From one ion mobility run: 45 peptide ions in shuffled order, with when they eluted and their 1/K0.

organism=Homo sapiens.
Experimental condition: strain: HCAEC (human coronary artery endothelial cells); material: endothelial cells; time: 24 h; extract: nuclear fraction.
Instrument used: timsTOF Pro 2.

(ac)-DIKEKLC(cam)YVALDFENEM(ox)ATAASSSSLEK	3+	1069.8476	53.5	1.126
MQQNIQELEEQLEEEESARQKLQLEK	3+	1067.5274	37.7	1.170
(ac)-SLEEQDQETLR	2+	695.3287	20.6	0.982
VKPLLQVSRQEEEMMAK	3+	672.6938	23.3	0.891
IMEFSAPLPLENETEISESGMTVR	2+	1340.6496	47.9	1.334
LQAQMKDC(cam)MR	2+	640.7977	9.7	0.957
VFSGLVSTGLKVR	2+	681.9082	28.1	1.038
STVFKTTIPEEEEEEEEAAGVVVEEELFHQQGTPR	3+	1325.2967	46.8	1.393
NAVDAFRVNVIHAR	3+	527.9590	23.8	0.823
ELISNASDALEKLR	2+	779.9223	32.0	1.066
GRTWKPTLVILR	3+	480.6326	25.9	0.811
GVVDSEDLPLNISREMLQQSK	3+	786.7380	43.0	0.933
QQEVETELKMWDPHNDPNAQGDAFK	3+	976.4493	31.3	1.049
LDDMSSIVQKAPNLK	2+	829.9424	28.6	1.076
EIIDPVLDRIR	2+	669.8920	33.4	0.979
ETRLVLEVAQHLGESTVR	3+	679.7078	33.5	0.922
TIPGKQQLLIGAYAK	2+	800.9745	24.7	1.081
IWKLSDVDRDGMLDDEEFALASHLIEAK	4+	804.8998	48.5	1.013
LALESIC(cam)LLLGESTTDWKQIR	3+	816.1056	50.9	1.066
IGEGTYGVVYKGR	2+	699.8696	16.0	1.007
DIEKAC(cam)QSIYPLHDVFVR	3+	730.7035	35.4	0.952
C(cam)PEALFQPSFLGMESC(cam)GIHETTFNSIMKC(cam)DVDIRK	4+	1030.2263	45.8	1.117
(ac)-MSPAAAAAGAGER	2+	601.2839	21.3	0.971
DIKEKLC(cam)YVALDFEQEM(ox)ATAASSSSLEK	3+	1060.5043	42.6	1.073
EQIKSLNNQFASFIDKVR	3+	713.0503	36.7	0.952
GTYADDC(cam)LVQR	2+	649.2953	15.8	0.953
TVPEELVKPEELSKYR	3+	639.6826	26.1	0.909
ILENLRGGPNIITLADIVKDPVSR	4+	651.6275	46.6	0.936
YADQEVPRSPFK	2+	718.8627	17.5	1.030
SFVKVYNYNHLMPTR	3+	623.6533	25.4	0.891
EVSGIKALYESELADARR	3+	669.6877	28.5	0.944
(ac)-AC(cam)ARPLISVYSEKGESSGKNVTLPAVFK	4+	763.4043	38.5	1.019
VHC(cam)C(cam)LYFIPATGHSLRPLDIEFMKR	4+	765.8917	40.6	0.994
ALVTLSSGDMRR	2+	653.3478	17.5	0.985
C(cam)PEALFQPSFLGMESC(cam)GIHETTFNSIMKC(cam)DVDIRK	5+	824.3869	45.8	1.005
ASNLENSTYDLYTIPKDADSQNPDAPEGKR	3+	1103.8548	28.0	1.074
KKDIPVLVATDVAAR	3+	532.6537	22.1	0.784
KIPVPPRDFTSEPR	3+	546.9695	18.3	0.829
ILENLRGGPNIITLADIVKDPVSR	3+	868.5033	46.6	1.097
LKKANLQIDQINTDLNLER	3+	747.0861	29.4	0.930
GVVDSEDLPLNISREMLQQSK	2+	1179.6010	43.0	1.342
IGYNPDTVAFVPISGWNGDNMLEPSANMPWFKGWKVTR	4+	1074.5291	51.5	1.129
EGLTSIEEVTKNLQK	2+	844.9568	32.2	1.114
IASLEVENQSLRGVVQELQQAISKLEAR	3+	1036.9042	52.7	1.257
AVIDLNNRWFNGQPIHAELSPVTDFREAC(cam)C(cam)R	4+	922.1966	42.7	1.093